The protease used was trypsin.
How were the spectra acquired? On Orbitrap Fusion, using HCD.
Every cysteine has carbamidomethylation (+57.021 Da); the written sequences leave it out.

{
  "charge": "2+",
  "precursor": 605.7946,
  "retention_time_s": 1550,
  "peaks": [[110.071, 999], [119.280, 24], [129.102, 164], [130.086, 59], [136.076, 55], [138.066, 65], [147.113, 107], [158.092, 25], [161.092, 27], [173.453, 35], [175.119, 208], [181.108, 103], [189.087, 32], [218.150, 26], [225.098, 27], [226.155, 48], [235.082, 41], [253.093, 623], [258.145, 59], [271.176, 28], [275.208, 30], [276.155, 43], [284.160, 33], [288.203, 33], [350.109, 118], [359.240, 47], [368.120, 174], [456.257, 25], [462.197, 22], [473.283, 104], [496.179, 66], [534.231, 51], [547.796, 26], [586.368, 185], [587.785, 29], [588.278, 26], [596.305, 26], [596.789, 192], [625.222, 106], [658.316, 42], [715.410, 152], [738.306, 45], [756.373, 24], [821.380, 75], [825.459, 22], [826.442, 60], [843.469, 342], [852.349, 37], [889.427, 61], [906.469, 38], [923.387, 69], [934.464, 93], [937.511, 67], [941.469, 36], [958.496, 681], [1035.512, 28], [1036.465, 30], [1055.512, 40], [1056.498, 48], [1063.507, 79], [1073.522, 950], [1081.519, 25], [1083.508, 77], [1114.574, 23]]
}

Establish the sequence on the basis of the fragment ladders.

Precursor m/z = 605.7946, charge = 2+, neutral mass = 1209.575 Da.

y ladder, read from the C-terminal end, beginning with water plus a proton (19.018):
y1 175.119: +156.101 = R
y2 288.203: +113.084 = L/I
y3 359.240: +71.037 = A
y4 473.283: +114.043 = N
y5 586.368: +113.085 = L/I
y6 715.410: +129.042 = E
y7 843.469: +128.059 = Q
y8 958.496: +115.027 = D
y9 1073.522: +115.026 = D
Gap between the last y ion and the whole peptide (MH+): 137.06 = H

Reading the b ions from the N-terminus, with a proton (1.007) as the start:
b2 253.093: +252.086 = possibly D + H (order not shown)
b3 368.120: +115.027 = D
b4 496.179: +128.059 = Q
b5 625.222: +129.043 = E
b6 738.306: +113.084 = L/I
b7 852.349: +114.043 = N
b8 923.387: +71.038 = A
b9 1036.465: +113.078 = L/I
MH+ - H2O - last b ion: 156.11 = R

The spectrum is assigned to HDDQELNALR, calculated mass 1209.574 Da. Caveat: nothing in these steps tells L from I.

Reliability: confident
Fragment annotation: imm H (110.07), y9+ (1073.52), y8+ (958.50), b2+ (253.09), y7+ (843.47), y1+ (175.12), parent-H2O++ (596.79), y5+ (586.37), b3+ (368.12), y6+ (715.41), b3-H2O+ (350.11), b5+ (625.22), y4+ (473.28), b8+ (923.39), b4+ (496.18), y7-NH3+ (826.44), y9-NH3+ (1056.50), y3+ (359.24), b6+ (738.31), b2-H2O+ (235.08), y9-H2O+ (1055.51), b7+ (852.35), y8-NH3+ (941.47), y2+ (288.20), b9+ (1036.47), y2-NH3+ (271.18), a2+ (225.10), y1-NH3+ (158.09), y4-NH3+ (456.26), y7-H2O+ (825.46), b8++ (462.20)